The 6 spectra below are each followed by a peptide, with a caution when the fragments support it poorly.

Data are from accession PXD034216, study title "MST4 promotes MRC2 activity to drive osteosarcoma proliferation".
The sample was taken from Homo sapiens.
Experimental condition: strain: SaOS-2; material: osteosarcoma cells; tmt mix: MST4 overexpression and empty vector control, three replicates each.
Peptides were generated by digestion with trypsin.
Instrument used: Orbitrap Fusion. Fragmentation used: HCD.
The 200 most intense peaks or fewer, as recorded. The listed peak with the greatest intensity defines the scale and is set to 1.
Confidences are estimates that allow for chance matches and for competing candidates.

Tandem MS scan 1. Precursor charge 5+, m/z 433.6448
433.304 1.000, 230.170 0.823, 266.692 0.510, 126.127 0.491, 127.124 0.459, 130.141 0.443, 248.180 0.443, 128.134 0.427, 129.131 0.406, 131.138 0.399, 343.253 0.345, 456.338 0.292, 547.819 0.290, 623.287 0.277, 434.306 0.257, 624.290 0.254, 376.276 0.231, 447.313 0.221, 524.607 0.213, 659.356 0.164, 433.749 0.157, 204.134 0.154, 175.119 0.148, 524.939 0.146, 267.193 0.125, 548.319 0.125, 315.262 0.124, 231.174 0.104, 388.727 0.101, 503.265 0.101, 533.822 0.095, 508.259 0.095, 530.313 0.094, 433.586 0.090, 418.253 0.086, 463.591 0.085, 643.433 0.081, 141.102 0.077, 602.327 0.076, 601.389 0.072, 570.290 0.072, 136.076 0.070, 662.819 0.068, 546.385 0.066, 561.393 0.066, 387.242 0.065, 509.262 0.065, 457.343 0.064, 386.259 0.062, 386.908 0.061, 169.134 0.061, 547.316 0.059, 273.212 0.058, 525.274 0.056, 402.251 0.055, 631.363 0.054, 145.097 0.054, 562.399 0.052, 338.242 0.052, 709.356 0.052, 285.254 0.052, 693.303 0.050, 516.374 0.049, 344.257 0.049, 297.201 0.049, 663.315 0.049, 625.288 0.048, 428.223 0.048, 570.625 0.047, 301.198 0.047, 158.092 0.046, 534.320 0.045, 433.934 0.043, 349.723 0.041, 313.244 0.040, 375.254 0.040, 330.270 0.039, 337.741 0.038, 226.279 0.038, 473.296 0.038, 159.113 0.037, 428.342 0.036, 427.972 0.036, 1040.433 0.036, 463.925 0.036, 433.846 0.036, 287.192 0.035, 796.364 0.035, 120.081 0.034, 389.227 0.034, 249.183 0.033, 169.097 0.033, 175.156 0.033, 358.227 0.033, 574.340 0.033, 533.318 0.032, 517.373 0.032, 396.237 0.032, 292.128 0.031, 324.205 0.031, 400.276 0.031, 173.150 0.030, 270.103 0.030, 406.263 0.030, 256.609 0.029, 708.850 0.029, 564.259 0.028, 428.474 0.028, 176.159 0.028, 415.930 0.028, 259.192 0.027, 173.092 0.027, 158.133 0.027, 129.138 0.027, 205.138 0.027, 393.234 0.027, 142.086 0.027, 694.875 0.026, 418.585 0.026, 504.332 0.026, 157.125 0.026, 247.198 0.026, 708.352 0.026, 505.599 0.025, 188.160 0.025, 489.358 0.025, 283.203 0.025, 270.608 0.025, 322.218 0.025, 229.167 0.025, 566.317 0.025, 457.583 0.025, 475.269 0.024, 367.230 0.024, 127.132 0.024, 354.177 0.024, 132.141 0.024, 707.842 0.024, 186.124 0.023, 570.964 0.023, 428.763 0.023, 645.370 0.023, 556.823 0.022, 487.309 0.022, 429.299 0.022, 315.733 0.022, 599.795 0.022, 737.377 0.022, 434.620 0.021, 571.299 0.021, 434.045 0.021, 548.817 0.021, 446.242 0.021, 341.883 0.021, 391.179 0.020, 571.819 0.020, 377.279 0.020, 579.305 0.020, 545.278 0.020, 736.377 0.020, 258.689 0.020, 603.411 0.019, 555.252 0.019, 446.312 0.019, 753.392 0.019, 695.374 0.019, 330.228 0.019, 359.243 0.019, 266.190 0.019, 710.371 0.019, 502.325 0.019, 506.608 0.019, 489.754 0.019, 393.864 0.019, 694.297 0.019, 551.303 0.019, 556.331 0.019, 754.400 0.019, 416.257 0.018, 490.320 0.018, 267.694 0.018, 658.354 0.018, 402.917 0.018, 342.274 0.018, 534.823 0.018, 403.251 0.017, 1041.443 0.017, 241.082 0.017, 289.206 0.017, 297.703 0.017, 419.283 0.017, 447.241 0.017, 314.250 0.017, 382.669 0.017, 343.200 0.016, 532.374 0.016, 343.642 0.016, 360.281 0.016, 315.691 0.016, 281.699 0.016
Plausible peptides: no reliable match

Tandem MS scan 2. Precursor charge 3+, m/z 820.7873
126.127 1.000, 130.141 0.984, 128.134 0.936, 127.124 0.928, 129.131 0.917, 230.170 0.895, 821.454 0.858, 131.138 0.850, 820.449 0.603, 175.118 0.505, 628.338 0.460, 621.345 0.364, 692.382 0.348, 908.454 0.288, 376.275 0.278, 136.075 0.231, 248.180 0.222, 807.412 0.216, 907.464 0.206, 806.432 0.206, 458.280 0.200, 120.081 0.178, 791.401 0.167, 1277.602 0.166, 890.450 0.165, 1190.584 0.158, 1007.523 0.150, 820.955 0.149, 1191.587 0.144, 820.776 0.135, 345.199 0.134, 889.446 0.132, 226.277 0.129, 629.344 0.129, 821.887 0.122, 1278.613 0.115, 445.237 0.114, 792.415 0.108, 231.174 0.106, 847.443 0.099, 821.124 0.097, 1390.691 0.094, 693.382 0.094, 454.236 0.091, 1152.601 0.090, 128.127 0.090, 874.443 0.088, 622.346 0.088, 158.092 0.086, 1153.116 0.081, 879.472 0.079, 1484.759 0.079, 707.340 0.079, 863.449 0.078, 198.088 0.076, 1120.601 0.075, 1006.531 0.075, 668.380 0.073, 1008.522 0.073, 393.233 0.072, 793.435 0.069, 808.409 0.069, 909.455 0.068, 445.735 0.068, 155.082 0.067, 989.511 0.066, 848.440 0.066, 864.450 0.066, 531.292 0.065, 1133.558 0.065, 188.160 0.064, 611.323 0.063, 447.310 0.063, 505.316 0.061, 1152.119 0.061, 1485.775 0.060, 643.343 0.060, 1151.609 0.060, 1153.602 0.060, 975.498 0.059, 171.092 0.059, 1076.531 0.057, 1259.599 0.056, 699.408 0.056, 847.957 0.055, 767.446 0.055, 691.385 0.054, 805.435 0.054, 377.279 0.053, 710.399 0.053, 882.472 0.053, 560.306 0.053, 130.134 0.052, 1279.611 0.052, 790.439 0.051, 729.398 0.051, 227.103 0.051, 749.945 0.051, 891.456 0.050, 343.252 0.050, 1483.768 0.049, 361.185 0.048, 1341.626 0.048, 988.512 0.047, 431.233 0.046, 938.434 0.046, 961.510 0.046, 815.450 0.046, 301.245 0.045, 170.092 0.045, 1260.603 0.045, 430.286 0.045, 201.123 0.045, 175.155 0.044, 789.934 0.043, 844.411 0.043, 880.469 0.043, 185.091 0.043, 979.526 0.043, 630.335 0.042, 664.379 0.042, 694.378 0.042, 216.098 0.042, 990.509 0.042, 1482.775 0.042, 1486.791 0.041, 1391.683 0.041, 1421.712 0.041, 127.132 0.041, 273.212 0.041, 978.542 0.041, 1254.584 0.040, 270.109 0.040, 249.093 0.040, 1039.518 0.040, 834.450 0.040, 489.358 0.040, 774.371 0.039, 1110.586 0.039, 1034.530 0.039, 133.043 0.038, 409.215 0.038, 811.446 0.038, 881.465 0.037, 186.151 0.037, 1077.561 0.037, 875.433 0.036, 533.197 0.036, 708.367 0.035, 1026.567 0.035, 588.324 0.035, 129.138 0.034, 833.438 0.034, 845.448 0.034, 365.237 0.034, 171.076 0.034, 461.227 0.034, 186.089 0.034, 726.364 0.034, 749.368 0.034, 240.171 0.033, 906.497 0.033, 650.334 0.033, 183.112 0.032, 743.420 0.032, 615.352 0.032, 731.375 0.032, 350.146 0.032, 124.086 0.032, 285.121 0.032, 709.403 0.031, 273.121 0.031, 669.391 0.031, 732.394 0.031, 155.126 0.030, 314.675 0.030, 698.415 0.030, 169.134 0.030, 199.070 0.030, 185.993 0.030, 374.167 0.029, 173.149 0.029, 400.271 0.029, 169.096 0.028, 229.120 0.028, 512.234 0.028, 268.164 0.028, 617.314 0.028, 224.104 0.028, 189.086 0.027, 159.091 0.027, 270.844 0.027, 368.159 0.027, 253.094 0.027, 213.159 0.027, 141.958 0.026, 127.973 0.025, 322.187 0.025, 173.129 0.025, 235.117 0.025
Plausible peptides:
#1 [+229.1629]-YQETLK[+229.1629]EIDDVYEK[+229.1629] [0.75]
#2 something unlisted [0.25]
Explained peaks: 126.127 [tag reporter] | 127.124 [tag reporter] | 127.132 [tag reporter] | 128.127 [tag reporter] | 128.134 [tag reporter] | 129.131 [tag reporter] | 129.138 [tag reporter] | 130.134 [tag reporter] | 130.141 [tag reporter] | 131.138 [tag reporter] | 136.075 [imm(Y)] | 230.170 [whole tag] | 231.174 [whole tag isotope] | 365.237 [a1] | 376.275 [y1] | 377.279 [y1 isotope] | 393.233 [b1] | 505.316 [y2] | 650.334 [b3] | 668.380 [y3] | 767.446 [y4] | 789.934 [b9(2+)] | 790.439 [y9-NH3(2+)] | 847.443 [b10(2+)] | 882.472 [y5] | 1034.530 [b13-NH3(2+)] | 1110.586 [y7]

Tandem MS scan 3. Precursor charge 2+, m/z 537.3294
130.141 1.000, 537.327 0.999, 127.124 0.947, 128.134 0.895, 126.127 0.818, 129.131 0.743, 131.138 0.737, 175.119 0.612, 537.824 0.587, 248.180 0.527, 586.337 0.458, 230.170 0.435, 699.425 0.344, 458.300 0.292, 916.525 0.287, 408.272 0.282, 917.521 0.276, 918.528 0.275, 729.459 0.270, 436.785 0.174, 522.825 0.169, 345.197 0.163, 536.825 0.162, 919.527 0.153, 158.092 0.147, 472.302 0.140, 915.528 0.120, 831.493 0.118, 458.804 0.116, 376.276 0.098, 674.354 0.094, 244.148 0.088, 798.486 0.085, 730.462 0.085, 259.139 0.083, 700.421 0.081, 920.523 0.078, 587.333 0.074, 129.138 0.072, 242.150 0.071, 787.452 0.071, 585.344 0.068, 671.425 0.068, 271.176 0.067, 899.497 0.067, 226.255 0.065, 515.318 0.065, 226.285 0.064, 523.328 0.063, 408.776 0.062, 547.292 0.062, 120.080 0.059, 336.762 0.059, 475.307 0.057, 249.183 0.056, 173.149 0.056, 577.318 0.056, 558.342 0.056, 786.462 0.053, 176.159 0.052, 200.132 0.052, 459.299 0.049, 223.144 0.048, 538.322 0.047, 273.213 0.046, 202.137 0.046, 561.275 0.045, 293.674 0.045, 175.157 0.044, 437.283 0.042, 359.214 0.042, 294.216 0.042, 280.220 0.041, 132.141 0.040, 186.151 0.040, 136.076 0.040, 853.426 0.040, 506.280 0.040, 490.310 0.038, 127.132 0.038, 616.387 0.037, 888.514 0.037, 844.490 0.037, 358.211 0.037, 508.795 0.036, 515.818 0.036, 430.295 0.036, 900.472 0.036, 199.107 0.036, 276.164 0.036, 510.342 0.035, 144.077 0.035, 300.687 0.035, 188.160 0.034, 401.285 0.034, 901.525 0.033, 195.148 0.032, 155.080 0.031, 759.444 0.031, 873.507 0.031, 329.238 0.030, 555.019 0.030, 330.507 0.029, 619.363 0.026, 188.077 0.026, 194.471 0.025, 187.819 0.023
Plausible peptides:
#1 [+229.1629]-DLQLVTR [0.80]
#2 something unlisted [0.20]
Explained peaks: 126.127 [tag reporter] | 127.124 [tag reporter] | 127.132 [tag reporter] | 128.134 [tag reporter] | 129.131 [tag reporter] | 129.138 [tag reporter] | 130.141 [tag reporter] | 131.138 [tag reporter] | 132.141 [tag reporter isotope] | 158.092 [y1-NH3] | 175.119 [y1] | 230.170 [whole tag] | 259.139 [y2-NH3] | 276.164 [y2] | 345.197 [b1] | 358.211 [y3-NH3] | 537.327 [prec(2+)] | 537.824 [prec(2+) isotope] | 538.322 [prec(2+) 2nd isotope] | 558.342 [a3] | 586.337 [b3] | 616.387 [y5] | 671.425 [a4] | 699.425 [b4] | 729.459 [y6] | 730.462 [y6 isotope] | 798.486 [b5]

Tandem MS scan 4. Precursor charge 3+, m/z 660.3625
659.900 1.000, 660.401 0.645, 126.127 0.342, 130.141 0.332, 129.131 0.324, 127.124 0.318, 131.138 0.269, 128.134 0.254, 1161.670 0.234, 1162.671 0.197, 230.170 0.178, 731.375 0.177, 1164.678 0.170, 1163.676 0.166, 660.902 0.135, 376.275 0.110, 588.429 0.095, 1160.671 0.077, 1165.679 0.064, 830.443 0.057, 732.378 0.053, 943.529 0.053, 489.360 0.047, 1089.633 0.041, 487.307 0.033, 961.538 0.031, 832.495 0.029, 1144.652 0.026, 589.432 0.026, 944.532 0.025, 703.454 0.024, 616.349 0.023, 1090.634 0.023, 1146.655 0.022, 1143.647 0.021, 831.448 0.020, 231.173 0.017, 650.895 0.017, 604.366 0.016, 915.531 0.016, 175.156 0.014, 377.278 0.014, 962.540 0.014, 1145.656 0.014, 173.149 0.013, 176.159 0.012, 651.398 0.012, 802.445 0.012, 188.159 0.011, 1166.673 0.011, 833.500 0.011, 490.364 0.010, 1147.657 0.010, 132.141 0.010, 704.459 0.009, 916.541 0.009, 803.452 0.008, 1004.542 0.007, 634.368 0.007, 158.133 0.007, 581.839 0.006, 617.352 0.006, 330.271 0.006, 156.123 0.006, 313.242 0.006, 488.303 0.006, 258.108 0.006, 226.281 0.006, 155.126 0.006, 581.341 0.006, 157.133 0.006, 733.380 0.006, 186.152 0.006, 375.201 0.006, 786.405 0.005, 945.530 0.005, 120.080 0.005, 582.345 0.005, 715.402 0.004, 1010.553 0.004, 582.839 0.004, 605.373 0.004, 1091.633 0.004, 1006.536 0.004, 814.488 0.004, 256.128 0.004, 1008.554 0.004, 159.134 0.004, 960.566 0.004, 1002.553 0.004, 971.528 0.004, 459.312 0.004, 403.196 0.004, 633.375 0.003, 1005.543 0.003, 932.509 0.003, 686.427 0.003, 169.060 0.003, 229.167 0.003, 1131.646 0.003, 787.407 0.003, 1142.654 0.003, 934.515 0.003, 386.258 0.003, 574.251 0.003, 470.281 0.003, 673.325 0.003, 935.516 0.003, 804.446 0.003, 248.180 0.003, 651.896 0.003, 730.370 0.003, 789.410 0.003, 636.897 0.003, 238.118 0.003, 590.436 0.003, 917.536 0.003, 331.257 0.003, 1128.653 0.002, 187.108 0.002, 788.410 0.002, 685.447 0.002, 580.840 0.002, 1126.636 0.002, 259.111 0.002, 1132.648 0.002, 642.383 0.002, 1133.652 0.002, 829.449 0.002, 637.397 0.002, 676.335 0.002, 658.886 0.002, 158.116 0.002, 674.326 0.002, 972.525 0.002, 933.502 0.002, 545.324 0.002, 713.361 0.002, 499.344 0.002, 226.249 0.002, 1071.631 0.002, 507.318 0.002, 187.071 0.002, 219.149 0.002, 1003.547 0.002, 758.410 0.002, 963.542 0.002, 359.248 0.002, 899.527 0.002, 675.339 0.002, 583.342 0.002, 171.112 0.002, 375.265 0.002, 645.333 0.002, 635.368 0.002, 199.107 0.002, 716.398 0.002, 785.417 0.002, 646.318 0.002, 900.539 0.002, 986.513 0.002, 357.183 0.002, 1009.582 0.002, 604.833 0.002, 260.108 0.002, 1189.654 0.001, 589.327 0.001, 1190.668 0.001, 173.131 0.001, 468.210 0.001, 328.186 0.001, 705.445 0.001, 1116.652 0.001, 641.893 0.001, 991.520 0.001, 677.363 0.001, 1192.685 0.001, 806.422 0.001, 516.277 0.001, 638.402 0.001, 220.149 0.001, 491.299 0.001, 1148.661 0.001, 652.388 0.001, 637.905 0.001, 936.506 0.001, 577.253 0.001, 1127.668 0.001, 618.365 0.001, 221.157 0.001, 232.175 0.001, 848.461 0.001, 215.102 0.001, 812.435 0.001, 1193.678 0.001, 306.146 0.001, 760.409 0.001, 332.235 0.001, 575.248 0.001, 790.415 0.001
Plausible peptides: no peptide assigned

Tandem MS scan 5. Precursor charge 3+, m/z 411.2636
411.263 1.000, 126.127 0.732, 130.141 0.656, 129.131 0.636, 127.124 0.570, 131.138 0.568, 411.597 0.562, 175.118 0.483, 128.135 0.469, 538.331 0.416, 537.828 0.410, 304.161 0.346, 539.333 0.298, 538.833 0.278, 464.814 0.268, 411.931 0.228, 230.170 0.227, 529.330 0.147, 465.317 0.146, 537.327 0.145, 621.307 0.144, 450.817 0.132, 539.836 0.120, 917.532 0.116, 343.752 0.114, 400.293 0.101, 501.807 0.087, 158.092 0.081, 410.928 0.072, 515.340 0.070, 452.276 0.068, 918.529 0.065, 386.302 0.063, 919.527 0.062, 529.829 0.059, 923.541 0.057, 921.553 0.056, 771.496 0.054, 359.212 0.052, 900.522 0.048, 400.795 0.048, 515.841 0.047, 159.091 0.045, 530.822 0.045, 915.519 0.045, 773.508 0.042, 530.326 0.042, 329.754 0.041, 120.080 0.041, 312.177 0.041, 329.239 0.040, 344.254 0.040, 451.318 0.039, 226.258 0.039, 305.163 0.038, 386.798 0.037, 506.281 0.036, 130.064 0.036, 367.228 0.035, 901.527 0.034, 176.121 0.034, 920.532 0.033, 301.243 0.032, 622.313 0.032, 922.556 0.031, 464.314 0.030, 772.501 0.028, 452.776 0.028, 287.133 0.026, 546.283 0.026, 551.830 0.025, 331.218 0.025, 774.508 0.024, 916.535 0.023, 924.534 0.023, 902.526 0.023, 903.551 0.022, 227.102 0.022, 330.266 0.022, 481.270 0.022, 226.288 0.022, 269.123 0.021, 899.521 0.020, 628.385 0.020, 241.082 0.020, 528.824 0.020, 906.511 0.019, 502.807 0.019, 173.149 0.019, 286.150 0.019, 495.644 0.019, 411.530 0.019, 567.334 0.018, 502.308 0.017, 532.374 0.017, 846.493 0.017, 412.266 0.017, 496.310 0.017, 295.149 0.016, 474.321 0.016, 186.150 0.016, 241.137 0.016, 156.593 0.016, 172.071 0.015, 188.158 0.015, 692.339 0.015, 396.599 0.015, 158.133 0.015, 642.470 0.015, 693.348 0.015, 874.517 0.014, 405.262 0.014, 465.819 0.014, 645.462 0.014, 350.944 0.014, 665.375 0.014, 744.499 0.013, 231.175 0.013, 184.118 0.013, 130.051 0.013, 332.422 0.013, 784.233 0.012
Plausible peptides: unidentified

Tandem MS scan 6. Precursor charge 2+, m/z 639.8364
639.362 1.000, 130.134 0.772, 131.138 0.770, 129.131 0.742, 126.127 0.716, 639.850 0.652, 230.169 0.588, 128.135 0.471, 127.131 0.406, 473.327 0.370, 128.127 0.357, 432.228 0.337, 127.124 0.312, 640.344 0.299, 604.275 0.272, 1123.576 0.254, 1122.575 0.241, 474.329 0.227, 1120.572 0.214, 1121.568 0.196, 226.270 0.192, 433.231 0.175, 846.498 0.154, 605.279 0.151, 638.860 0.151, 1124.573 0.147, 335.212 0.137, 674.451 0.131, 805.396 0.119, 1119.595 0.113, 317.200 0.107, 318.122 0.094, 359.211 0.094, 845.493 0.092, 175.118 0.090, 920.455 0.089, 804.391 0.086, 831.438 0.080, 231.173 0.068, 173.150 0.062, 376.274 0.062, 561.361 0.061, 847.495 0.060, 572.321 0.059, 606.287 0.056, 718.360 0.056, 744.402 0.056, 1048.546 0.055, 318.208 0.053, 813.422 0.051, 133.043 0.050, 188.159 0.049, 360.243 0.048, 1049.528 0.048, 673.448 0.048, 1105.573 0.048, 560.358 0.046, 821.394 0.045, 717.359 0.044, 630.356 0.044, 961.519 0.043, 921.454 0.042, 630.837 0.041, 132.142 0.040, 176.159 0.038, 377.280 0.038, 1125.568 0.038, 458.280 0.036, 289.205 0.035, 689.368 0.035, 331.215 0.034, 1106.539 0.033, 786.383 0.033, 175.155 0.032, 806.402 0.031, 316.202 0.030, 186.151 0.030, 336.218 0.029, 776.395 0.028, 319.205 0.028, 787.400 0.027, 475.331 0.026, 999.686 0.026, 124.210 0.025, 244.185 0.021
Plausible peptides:
#1 [+229.1629]-EVNTASLC[+57.0215]R [0.85]
#2 something unlisted [0.15]
Calculated mass: 1277.6601 Da
Explained peaks: 126.127 [tag reporter] | 127.124 [tag reporter] | 127.131 [tag reporter] | 128.127 [tag reporter] | 128.135 [tag reporter] | 129.131 [tag reporter] | 130.134 [tag reporter] | 131.138 [tag reporter] | 132.142 [tag reporter isotope] | 133.043 [imm(C(cam))] | 175.118 [y1] | 230.169 [whole tag] | 231.173 [whole tag isotope] | 318.122 [y2-NH3] | 331.215 [a1] | 359.211 [b1] | 458.280 [b2] | 572.321 [b3] | 630.837 [prec-H2O(2+)] | 744.402 [b5] | 813.422 [b6-H2O] | 821.394 [y7] | 831.438 [b6] | 920.455 [y8] | 921.454 [y8 isotope]